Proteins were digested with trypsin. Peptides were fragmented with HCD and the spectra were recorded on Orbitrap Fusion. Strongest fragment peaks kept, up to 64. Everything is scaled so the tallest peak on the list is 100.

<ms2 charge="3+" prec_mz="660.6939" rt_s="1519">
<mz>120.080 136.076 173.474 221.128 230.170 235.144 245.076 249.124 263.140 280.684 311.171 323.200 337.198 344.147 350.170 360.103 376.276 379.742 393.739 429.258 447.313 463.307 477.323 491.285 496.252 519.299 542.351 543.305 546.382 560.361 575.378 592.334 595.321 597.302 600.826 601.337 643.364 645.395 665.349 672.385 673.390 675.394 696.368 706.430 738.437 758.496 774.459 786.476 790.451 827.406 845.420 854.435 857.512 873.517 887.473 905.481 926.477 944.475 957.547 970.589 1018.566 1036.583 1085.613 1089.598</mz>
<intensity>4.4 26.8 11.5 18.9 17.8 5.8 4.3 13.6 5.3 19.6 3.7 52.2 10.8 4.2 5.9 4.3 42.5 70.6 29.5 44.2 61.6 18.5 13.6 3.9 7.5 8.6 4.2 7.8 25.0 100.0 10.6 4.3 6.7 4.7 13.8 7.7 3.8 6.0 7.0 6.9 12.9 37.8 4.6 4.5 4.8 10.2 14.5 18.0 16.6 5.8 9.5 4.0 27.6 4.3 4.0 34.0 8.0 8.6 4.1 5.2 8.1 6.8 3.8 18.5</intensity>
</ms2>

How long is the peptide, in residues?
Its length is 17 residues.

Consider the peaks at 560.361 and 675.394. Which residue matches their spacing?
That is a gap of 115.033, so it matches aspartate (D) (residue mass 115.027).

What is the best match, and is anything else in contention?
TFTPAAANAVYVVDPSK(+229.16) (99%)

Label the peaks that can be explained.
- imm F, 120.080
- imm Y, 136.076
- a(2), 221.128
- cleaved tag, 230.170
- b(2), 249.124
- y(3)++, 280.684
- int(PAAA), 311.171
- b(3), 350.170
- y(1), 376.276
- y(2), 463.307
- int(PAAANA), 496.252
- y(3)-H2O, 542.351
- y(3), 560.361
- y(4), 675.394
- y(5), 774.459
- b(9)-H2O, 827.406
- b(9), 845.420
- y(6), 873.517
- b(10)-H2O, 926.477
- b(10), 944.475
- y(7)-H2O, 1018.566
- y(7), 1036.583

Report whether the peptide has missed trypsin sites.
None.

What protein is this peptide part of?
Mastigoneme-like protein (Q8LRM7), residues 252 to 268; number of other genes with the same peptide: 1.